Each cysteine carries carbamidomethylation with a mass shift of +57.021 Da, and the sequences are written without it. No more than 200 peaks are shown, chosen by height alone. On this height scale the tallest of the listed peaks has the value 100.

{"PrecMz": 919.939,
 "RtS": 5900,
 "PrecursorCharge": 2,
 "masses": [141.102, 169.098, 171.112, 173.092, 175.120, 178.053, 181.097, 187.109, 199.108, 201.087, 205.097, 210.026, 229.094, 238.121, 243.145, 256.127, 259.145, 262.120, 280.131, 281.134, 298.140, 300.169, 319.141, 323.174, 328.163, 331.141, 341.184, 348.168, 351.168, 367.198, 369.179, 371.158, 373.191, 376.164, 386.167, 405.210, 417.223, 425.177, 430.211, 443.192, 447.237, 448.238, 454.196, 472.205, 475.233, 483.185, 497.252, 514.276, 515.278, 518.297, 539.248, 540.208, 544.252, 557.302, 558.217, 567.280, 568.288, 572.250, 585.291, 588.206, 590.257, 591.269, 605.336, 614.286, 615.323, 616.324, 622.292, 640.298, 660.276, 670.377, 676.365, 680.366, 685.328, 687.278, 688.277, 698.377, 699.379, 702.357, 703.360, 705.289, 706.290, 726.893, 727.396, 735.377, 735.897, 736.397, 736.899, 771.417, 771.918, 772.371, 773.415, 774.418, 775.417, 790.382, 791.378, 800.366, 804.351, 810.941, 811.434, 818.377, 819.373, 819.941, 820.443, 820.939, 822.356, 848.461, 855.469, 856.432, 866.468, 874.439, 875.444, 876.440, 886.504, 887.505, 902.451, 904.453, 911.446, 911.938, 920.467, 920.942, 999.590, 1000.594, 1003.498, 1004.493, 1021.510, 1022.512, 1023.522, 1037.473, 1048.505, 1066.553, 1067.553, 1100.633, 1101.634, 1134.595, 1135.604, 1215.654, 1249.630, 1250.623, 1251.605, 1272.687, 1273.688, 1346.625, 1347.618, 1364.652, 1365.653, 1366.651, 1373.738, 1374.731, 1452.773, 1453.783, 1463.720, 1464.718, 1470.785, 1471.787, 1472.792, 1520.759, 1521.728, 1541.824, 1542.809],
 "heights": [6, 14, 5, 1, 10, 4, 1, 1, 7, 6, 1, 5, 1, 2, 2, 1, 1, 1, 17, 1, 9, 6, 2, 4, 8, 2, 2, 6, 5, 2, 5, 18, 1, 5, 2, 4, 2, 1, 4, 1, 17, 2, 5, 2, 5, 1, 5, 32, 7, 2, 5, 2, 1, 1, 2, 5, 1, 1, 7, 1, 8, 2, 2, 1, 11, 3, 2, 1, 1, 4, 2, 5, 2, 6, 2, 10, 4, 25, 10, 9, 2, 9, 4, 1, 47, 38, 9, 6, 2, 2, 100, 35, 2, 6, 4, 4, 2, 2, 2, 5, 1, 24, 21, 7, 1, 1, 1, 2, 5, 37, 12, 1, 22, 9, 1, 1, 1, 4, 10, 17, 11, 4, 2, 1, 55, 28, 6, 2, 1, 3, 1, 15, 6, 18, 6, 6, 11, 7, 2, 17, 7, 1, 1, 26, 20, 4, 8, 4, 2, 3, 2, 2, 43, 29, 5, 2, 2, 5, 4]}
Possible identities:
* FGGGGVDDIFTASTPNQR	0.99
Molecular formula: C79H119N23O28
Residues whose order the peaks leave open: F1-G2, T11-A12, N16-Q17
Peak labels:
* 175.120 = y1
* 205.097 = b2
* 229.094 = GGGG internal
* 262.120 = b3
* 319.141 = b4
* 348.168 = a5
* 376.164 = b5
* 417.223 = y3
* 447.237 = a6
* 448.238 = a6 isotope
* 475.233 = b6
* 497.252 = y4-NH3
* 514.276 = y4
* 515.278 = y4 isotope
* 572.250 = b7-H2O
* 590.257 = b7
* 615.323 = y5
* 616.324 = y5 isotope
* 685.328 = y6-NH3
* 687.278 = b8-H2O
* 688.277 = b8-H2O isotope
* 702.357 = y6
* 703.360 = y6 isotope
* 705.289 = b8
* 706.290 = b8 isotope
* 790.382 = a9
* 791.378 = a9 isotope
* 800.366 = b9-H2O
* 818.377 = b9
* 819.373 = b9 isotope
* 856.432 = y8-H2O
* 874.439 = y8
* 875.444 = y8 isotope
* 876.440 = y8 2nd isotope
* 1003.498 = y9-H2O
* 1004.493 = y9-H2O isotope
* 1021.510 = y9
* 1022.512 = y9 isotope
* 1023.522 = y9 2nd isotope
* 1134.595 = y10
* 1135.604 = y10 isotope
* 1249.630 = y11
* 1250.623 = y11 isotope
* 1364.652 = y12
* 1365.653 = y12 isotope
* 1366.651 = y12 2nd isotope
* 1463.720 = y13
* 1464.718 = y13 isotope
Probable co-eluting peptide: EAPAPTGDTLLPASLTER, 2+, precursor 919.98. Ions: b2 201.087, b3 298.140, b4 369.179, y3 405.210, y4 518.297, b6 567.280, y6 676.365, y7 773.415, y8 886.504, y9 999.590, b11 1066.553, y10 1100.633, y12 1272.687, y13 1373.738, y14 1470.785, y15 1541.824

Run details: The peptides come from proteins digested with trypsin. Run on Q Exactive.